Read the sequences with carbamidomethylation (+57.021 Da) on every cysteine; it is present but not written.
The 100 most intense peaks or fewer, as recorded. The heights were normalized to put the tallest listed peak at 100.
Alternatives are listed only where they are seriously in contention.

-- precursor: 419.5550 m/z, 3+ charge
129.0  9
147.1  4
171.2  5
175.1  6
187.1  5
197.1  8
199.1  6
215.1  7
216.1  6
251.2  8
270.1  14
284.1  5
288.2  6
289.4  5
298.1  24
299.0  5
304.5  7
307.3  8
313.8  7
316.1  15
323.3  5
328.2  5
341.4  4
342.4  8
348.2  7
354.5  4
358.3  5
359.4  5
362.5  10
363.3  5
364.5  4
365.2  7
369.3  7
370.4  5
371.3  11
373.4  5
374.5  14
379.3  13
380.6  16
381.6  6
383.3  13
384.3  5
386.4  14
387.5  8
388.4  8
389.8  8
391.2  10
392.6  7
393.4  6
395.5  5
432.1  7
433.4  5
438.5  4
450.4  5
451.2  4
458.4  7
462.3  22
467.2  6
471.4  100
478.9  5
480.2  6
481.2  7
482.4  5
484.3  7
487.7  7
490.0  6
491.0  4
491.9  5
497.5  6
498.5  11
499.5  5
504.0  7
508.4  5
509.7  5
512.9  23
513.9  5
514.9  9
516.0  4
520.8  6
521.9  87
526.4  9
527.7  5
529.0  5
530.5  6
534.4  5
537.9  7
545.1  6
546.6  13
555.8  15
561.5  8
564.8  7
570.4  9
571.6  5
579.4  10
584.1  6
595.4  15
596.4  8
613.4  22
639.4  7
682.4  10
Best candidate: (+27.99)-ADTISKSELHK
Conf.: strong, 85%
Close rivals: none of these (very weak, 15%)
Monoisotopic mass: 1255.6408 Da
Intensity explained: 35%
Backbone bonds with an ion: 8 of 10
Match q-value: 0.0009
Taxon: Rattus norvegicus
Observed mass: 1255.643 Da
Order taken from the database: I4-S5, E8-L9
Labelled peaks:
m/z 129.0: y(1)-18
m/z 147.1: y(1)
m/z 197.1: b(2)-18
m/z 284.1: y(2)
m/z 298.1: b(3)-18 or y(5)-18^2
m/z 316.1: b(3)
m/z 371.3: y(6)^2
m/z 379.3: y(3)-18
m/z 471.4: y(8)^2
m/z 521.9: y(9)^2
m/z 526.4: y(4)
m/z 555.8: b(10)^2
m/z 579.4: y(10)^2
m/z 613.4: y(5)

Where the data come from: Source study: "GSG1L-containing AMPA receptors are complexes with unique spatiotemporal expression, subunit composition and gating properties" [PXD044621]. Origin (species): Rattus norvegicus. Sample details: material: brain membranes; extract: affinity purified protein complexes, in-gel tryptic digest. Cleavage enzyme: trypsin. Spectrometer: LTQ Orbitrap Elite. The fragment scans are low resolution (about ±0.5 m/z).